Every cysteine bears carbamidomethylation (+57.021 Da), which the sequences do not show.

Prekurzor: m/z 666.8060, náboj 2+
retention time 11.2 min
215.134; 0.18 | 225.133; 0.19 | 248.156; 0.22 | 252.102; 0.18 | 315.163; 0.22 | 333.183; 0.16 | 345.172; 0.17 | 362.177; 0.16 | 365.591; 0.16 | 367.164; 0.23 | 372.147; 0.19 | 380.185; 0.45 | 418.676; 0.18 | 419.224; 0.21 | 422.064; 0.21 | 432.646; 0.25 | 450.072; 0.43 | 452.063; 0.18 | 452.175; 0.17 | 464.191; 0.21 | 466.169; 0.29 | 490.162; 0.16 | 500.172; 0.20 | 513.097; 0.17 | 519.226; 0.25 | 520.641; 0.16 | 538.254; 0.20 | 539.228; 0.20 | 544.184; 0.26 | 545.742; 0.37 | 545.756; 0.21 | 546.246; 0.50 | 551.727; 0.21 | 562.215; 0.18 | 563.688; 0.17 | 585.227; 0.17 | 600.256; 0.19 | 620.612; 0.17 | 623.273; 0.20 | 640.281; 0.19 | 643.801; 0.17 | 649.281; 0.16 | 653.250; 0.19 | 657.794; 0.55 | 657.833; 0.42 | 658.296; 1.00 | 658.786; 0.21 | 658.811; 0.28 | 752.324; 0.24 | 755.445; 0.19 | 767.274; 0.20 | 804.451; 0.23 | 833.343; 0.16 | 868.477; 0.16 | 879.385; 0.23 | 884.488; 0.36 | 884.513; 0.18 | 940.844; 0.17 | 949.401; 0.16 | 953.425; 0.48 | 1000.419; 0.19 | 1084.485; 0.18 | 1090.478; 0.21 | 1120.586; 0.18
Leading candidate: ELHNQEYSQGK (unlikely)
Precursor neutral mass: 1331.597 Da
Peak labels:
  215.134 a2
  315.163 y3-NH3
  362.177 b3-H2O
  367.164 b6-H2O^2
  372.147 int(NQE)
  380.185 b3
  419.224 y4
  545.756 y9^2
  657.794 precursor-H2O^2
  658.296 precursor-NH3^2
  953.425 y8
  1090.478 y9

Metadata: The sample: organism: Macaca fascicularis; material: sperm. Protein digestion was performed with trypsin. The measurements were made on timsTOF Pro.